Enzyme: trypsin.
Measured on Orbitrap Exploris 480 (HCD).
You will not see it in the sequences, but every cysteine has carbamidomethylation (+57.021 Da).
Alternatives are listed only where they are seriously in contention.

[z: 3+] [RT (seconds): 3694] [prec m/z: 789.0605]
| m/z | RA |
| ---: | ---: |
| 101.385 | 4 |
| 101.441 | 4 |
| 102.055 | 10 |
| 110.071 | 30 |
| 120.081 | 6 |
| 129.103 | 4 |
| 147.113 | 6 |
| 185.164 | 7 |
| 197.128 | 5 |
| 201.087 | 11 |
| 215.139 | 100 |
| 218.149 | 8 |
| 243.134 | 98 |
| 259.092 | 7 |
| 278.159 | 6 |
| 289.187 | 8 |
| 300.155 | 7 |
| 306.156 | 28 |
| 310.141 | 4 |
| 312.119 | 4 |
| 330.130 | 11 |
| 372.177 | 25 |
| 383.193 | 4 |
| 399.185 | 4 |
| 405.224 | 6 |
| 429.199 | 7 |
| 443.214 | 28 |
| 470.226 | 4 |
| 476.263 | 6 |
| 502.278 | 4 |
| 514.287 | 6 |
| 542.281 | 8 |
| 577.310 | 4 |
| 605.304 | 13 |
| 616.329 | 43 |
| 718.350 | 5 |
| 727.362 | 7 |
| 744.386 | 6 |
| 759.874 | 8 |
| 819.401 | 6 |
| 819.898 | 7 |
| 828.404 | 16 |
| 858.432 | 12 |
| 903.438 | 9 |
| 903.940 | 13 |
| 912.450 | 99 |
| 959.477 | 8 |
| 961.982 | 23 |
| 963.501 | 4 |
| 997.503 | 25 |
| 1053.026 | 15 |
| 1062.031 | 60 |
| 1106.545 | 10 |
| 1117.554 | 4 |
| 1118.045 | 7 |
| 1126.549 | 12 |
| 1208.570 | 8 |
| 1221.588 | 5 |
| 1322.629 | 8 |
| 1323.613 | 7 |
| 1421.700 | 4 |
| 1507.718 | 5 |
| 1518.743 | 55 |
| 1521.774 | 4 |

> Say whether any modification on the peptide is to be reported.
Nope.

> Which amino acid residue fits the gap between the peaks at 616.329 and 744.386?
The residue mass of glutamine (Q) is 128.059, which matches the gap of 128.057.

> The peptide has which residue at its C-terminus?
K (lysine).

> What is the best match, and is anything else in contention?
{"LEEAVPAHPVTDFTNQPTEAAK": "99%"}

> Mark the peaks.
ion	m/z
immonium E	102.06
immonium H	110.07
immonium F	120.08
y1-H2O	129.10
y1	147.11
int VP	197.13
int EA	201.09
a2	215.14
y2	218.15
b2	243.13
int EE	259.09
y3	289.19
y6-NH3²⁺	300.16
int PAH	306.16
int EEA-H2O	312.12
int EEA	330.13
b3	372.18
int PTEA	399.19
int VPAH	405.22
int EEAV	429.20
b4	443.21
int PTEAA	470.23
int PAHPV	502.28
a5	514.29
b5	542.28
y6	616.33
y7-NH3	727.36
y7	744.39
y14²⁺	759.87
y15-H2O²⁺	819.40
y15-NH3²⁺	819.90
y15²⁺	828.40
y8	858.43
y17-H2O²⁺	903.44
y17-NH3²⁺	903.94
y17²⁺	912.45
y9	959.48
y18²⁺	961.98
y19²⁺	997.50
y20-H2O²⁺	1053.03
y20²⁺	1062.03
y10	1106.55
y21²⁺	1126.55
y12	1322.63
y13	1421.70
y14	1518.74

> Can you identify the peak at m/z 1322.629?
You are looking at y12 at m/z 1322.629, which corresponds to the last 12 residues (TDFTNQPTEAAK), charge 1+.

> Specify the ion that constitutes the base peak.
For m/z 215.139, the assignment is a2: the first 2 residues (LE), charge 1+, minus CO.

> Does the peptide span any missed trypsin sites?
Missed cleavages: none.

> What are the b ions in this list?
b2, b3, b4 and b5.